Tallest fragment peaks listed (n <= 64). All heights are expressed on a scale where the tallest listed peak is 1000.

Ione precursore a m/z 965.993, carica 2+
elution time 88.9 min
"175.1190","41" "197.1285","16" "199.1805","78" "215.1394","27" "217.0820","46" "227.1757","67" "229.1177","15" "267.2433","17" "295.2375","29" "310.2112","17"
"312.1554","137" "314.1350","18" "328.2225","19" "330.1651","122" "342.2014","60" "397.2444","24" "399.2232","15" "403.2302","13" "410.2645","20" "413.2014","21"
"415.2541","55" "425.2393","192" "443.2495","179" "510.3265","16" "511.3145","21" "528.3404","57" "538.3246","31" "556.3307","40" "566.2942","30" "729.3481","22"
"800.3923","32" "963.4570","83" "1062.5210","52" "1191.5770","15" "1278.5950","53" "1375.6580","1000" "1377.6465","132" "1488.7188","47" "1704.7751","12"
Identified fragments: 1375.6580 (y11); 425.2393 (b4-H2O); 443.2495 (b4); 312.1554 (internal LDT-H2O); 330.1651 (internal LDT); 963.4570 (y7); 199.1805 (a2); 227.1757 (b2); 342.2014 (b3); 528.3404 (a5); 415.2541 (a4); 1278.5950 (y10); 1062.5210 (y8); 1488.7188 (y12); 217.0820 (internal DT); 175.1190 (y1); 556.3307 (b5); 800.3923 (y6); 538.3246 (b5-H2O); 566.2942 (y4); 215.1394 (internal TL); 729.3481 (y5); 413.2014 (internal PSEV); 314.1350 (internal PSE); 197.1285 (internal TL-H2O); 399.2232 (internal TLPS); 229.1177 (internal LD); 1191.5770 (y9); 403.2302 (y3)
Possible identities:
  ILDTLPSEVYAYYIDR (confidence 99%)
Calculated mass: 1929.9724 Da
Bond coverage: 13 of 15
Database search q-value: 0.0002
Protein: Dynein, axonemal, heavy chain 3, isoform D (Dnah3, Q9VZ77)
Position in protein: 2757-2772
Species: Drosophila melanogaster
Order not fixed by the main ion series: I14-D15

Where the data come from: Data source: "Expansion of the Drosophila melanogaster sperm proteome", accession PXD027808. Biological source: Drosophila melanogaster. Sperm in LDS buffer with reducing agent, 1D SDS-PAGE, in-gel trypsin digestion; nano C18 EASY-spray column, 120 min acetonitrile gradient; Q Exactive, data-dependent Top 20 MS/MS. The sample: strain: w1118; material: sperm from seminal vesicles; time: 7 days old; medium: cornmeal medium. The digest was prepared with trypsin. Mass spectrometer: Q Exactive.